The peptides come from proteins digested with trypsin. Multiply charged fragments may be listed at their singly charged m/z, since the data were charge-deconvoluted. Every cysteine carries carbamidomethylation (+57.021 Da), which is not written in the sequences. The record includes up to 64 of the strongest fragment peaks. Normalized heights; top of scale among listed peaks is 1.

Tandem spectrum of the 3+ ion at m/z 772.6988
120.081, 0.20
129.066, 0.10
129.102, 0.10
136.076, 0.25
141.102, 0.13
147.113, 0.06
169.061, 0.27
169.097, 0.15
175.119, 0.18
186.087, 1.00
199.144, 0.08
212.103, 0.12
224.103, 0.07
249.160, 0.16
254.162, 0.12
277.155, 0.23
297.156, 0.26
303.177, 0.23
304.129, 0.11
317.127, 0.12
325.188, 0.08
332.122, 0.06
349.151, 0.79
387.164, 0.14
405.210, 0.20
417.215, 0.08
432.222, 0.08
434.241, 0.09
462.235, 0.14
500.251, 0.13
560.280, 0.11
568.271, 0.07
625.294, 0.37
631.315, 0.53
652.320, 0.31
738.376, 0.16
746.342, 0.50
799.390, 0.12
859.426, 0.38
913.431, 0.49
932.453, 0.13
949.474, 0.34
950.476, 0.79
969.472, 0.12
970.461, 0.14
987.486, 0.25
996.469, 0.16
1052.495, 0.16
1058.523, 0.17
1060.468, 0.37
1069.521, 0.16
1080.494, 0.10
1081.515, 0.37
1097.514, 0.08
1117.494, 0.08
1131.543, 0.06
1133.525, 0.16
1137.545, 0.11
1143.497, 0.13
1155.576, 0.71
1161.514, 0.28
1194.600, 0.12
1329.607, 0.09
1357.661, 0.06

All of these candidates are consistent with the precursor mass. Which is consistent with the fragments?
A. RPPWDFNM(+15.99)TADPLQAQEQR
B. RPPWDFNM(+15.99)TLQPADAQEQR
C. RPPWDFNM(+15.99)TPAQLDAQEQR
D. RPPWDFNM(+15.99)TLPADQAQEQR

Option C, RPPWDFNM(+15.99)TPAQLDAQEQR. b and y ions that find a matching peak: 13 for A, 14 for B, 18 for C and 13 for D.

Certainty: confident
Peaks accounted for:
  175.119 y1
  303.177 y2
  432.222 y3
  560.280 y4
  631.315 y5
  746.342 y6
  859.426 y7
  987.486 y8
  1058.523 y9
  1155.576 y10
  1080.494 y18^2+
  254.162 b2
  652.320 b5
  799.390 b6
  913.431 b7
  1060.468 b8
  1161.514 b9
  1329.607 b11
  969.472 y8-H2O
  970.461 y8-NH3
  996.469 b8-CH4SO
  1097.514 b9-CH4SO
  1143.497 b9-H2O
  1133.525 a9
  141.102 int PA-CO
  169.097 int PA
  297.156 int PAQ
  120.081 imm. F